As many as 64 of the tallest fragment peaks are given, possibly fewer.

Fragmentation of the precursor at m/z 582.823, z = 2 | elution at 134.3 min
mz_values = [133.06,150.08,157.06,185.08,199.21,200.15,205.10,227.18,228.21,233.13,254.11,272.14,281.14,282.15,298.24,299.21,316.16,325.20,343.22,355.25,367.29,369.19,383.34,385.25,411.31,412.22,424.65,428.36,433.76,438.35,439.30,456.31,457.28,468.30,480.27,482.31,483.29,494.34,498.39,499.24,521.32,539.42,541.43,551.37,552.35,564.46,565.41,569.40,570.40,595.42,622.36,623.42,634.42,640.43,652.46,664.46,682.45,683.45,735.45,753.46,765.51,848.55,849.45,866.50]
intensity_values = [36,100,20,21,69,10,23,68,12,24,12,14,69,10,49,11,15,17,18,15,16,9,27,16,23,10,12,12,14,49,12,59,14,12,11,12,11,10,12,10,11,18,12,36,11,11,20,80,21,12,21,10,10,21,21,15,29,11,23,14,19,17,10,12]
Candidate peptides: {"ILALSALTTMM": "99%"}
Modifications: none; Molecular formula: C51H93N11O15S2; Calculated monoisotopic mass: 1163.6294 Da; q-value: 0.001; From protein: Maltose/maltodextrin-binding periplasmic protein (malE, P0AEX9); Species: Escherichia coli; Peptide ends: one end was not made by the enzyme
What each peak is:
mz,ion
150.08,y1
281.14,y2
227.18,b2
298.24,b3
411.31,b4
498.39,b5
569.40,b6
682.45,b7
551.37,b6-H2O
664.46,b7-H2O
765.51,b8-H2O
866.50,b9-H2O
199.21,a2
383.34,a4
552.35,b6-H2O isotope
570.40,b6 isotope
683.45,b7 isotope

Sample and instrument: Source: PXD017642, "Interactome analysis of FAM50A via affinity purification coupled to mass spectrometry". The sample was obtained from Homo sapiens. Sample conditions: strain: HEK-293T/17; material: cells, whole-cell extract; extract: streptavidin affinity purification, on-bead tryptic digest. Peptides were produced with trypsin as the protease. Acquisition details: instrument Orbitrap Fusion, fragmentation HCD. The fragment scans are low resolution (about ±0.5 m/z).